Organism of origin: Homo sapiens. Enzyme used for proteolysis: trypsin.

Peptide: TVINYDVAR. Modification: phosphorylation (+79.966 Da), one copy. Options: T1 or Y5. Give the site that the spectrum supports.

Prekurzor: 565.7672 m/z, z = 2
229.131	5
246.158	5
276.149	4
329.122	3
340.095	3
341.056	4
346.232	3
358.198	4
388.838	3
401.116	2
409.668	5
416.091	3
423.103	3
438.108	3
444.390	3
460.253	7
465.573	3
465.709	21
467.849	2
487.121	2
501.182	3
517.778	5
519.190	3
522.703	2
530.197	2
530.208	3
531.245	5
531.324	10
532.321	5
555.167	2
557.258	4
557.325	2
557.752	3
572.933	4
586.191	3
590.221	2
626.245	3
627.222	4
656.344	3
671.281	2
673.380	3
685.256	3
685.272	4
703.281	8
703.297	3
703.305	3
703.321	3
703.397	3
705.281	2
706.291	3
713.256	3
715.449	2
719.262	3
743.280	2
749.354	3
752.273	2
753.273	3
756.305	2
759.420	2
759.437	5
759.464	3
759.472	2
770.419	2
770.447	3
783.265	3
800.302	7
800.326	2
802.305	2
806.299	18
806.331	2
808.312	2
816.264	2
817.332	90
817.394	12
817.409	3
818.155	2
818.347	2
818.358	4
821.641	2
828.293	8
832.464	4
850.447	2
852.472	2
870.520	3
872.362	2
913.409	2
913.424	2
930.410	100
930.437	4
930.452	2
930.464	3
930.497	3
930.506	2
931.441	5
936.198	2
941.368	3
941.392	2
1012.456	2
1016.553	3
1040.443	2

The modified site is Y5, giving TVINY(ph)DVAR. The signal assigned to y7^2+ at 465.709, y6 at 817.332 and y7 at 930.410 is compatible with Y5 and not with T1.

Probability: 99%
Interpreted peaks: 229.13: y2-NH3, 246.16: y2, 460.25: y4, 465.71: y7^2+, 557.26: precursor-NH3^2+, 586.19: internal-INY(ph)D, 671.28: b5, 685.27: y5-H2O, 703.28: y5, 800.30: y6-NH3, 817.33: y6, 930.41: y7, 1012.46: y8-NH3